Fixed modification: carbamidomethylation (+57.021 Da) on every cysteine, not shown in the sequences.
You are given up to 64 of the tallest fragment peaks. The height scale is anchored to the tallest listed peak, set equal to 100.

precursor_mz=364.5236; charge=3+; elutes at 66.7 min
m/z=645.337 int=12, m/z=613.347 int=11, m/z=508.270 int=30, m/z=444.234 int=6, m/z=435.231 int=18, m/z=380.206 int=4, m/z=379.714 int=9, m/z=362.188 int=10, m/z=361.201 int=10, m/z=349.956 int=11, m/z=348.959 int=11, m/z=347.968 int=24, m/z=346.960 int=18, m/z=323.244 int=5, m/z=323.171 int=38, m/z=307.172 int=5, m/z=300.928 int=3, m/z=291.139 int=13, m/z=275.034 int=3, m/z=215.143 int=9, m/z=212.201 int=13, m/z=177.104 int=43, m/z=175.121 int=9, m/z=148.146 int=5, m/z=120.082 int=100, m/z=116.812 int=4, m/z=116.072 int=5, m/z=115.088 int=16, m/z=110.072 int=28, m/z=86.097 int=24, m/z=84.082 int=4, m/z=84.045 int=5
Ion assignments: 84.045 = immonium E-H2O, 86.097 = immonium L/I, 110.072 = immonium H, 120.082 = immonium F, 175.121 = y1, 177.104 = a2, 323.171 = y4^2+, 361.201 = y2, 379.714 = y5^2+, 435.231 = y6-H2O^2+, 444.234 = y6^2+, 508.270 = y3, 645.337 = y4
Proposed peptide: GFELHFWR
Estimated confidence: near certain, 99%
Other candidates: none
Modifications: none | Precursor mass error: +12.9 ppm | Cleavages seen: 6 of 7 | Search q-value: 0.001 | From protein: Testin (TES, Q9UGI8) | Position in protein: 31-38 | Taxon: Homo sapiens | Observed mass: 1090.549 Da | Peptide ends: one end was not made by the enzyme | Residues the ladder does not order: G1-F2

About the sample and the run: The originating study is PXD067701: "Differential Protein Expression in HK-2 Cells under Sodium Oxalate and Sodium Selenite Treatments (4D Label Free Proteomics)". Sample origin: Homo sapiens. Sample conditions: strain: HK-2; material: cells. Proteolysis: trypsin. Instrument = Q Exactive; fragmentation = HCD.